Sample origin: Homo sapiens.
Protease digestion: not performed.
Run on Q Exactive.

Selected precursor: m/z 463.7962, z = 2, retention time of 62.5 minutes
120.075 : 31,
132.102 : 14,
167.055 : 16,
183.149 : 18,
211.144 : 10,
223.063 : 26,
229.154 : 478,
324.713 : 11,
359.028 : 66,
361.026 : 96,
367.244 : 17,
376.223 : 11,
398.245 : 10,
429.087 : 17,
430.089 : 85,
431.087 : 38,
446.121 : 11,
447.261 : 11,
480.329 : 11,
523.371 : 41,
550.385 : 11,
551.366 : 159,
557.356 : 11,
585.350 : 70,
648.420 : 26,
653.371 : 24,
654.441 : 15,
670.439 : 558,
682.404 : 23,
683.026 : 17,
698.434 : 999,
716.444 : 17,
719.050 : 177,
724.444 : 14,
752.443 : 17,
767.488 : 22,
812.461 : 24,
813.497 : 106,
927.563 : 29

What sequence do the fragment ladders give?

Neutral precursor mass: 925.578 Da, from m/z 463.7962 at charge 2+.

y series | from C-terminus | start H2O + H+ (19.018):
y1 132.102: +113.084 = L/I
y2 229.154: +97.052 = P
y3 376.223: +147.069 = F
y4 447.261: +71.038 = A
y6 716.444: +269.183 = a gap, perhaps L/I + R
y7 813.497: +97.053 = P
From the last y ion to the whole peptide (MH+): 113.09 = L/I

b ladder from the N-terminus, baseline proton = 1.007:
b2 211.144: +210.137 = a gap, perhaps L/I + P
b3 367.244: +156.100 = R
b4 480.329: +113.085 = L/I
b5 551.366: +71.037 = A
b6 698.434: +147.068 = F
Going from the last b ion to the whole peptide (MH+ minus water): 210.14 = a gap, perhaps L/I + P

With a calculated mass of 925.575 Da, LPRLAFPL is the matched peptide. The ladders do not distinguish L from I.

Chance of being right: 0.99
Peak annotations:
698.434 → b6
670.439 → a6
229.154 → y2
551.366 → b5
813.497 → y7
585.350 → internal-PRLAF
523.371 → a5
682.404 → internal-PRLAFP
183.149 → a2
716.444 → y6
367.244 → b3
132.102 → y1
480.329 → b4
447.261 → y4
376.223 → y3
211.144 → b2
398.245 → b7(2+)